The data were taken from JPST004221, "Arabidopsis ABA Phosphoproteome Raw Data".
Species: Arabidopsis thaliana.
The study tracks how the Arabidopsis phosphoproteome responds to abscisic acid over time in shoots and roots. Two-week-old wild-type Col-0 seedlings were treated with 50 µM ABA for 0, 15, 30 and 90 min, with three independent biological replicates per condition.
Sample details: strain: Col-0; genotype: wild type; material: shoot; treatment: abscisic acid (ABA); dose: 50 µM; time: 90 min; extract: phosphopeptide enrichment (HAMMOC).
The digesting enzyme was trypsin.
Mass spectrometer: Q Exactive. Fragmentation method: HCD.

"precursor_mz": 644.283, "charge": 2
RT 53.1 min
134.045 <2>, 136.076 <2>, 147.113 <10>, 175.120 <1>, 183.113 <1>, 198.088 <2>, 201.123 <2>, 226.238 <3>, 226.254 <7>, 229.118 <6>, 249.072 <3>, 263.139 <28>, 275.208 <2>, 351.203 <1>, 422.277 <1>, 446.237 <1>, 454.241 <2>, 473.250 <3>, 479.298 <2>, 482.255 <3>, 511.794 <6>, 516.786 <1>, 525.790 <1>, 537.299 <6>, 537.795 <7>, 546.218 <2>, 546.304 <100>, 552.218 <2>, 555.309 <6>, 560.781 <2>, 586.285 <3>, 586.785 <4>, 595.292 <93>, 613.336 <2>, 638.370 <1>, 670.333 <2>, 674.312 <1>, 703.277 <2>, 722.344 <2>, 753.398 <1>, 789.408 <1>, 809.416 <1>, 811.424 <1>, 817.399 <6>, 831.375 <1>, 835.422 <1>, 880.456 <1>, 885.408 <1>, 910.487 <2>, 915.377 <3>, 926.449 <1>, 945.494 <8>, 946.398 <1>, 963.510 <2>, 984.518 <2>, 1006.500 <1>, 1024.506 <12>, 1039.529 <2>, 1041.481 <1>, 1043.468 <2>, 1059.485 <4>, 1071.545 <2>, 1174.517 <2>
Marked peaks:
147.113 y1 +K
275.208 y2 +K
422.277 y3 +F
560.781 y8^2+
552.218 b4
638.370 y5-H3PO4
753.398 y6-H3PO4
511.794 y8-H3PO4^2+
183.113 b2-H3PO4
454.241 b4-H3PO4
915.377 b7-H3PO4
1043.468 b8-H3PO4
595.292 precursor-H3PO4^2+
Match: S[+79.9663]LRDFS[+79.9663]FKK
ID confidence: 99%
Modifications: phosphorylation on S1 and phosphorylation on S6 | Theoretical neutral mass: 1286.5462 Da | Explained intensity: 33% | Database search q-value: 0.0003